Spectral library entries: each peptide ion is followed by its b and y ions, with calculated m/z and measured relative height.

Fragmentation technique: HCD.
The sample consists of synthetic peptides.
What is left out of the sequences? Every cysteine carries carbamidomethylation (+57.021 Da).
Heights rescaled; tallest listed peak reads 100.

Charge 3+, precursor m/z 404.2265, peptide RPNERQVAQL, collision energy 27
132.102 20 y1
254.161 4 b2
327.178 6 b5 2+
391.207 32 b6 2+
440.741 50 b7 2+
476.260 100 b8 2+
497.247 2 b4
540.289 69 b9 2+

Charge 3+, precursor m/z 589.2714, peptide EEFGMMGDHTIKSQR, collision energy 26
175.119 3 y1
259.092 21 b2
390.210 3 y3
435.251 11 y7 2+
463.182 1 b4
492.765 4 y8 2+
518.305 6 y4
521.275 47 y9 2+
586.796 83 y10 2+
631.389 4 y5
652.316 33 y11 2+
680.827 100 y12 2+
732.436 4 y6
754.361 81 y13 2+
818.882 1 y14 2+
869.495 3 y7

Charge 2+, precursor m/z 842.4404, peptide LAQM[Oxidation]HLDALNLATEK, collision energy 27
147.113 24 y1
185.128 10 b2
276.155 30 y2
313.187 37 b3
377.203 77 y3
448.240 57 y4
460.222 30 b4
561.324 20 y5
562.282 34 b10 2+
597.281 40 b5
612.833 28 y11 2+
618.824 21 b11 2+
654.342 28 b12 2+
675.367 42 y6
686.350 60 y12 2+
704.866 14 b13 2+
710.365 61 b6
750.380 56 y13 2+
769.388 7 b14 2+
785.898 61 y14 2+
788.451 23 y7
825.392 47 b7
859.488 49 y8
896.429 23 b8
974.515 100 y9
1009.514 27 b9
1087.599 74 y10
1123.556 25 b10
1224.658 74 y11
1236.641 26 b11
1307.678 40 b12
1371.694 17 y12
1408.725 9 b13
1499.752 2 y13
1537.768 12 b14

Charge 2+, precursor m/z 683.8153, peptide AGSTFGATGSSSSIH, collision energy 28
129.066 6 b2
156.077 48 y1
216.098 9 b3
269.161 6 y2
317.146 19 b4
356.193 5 y3
443.225 7 y4
464.214 10 b5
521.235 5 b6
525.746 12 y11 2+
530.257 11 y5
576.270 6 y12 2+
592.273 6 b7
617.289 12 y6
619.786 3 y13 2+
648.297 5 y14 2+
674.310 48 y7
693.320 4 b8
775.358 63 y8
846.395 27 y9
903.417 100 y10
1050.485 62 y11
1151.533 3 y12
1211.554 1 b14

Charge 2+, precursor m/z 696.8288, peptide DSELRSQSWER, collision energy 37
175.119 52 y1
203.066 8 b2
304.162 5 y2
332.109 13 b3
445.193 3 b4
474.736 4 y7 2+
490.241 6 y3
531.278 62 y8 2+
577.273 13 y4
595.799 3 y9 2+
601.294 8 b5
639.315 100 y10 2+
688.326 32 b6
705.331 9 y5
792.363 42 y6
816.385 6 b7
903.417 16 b8
1089.496 9 b9
1218.539 12 b10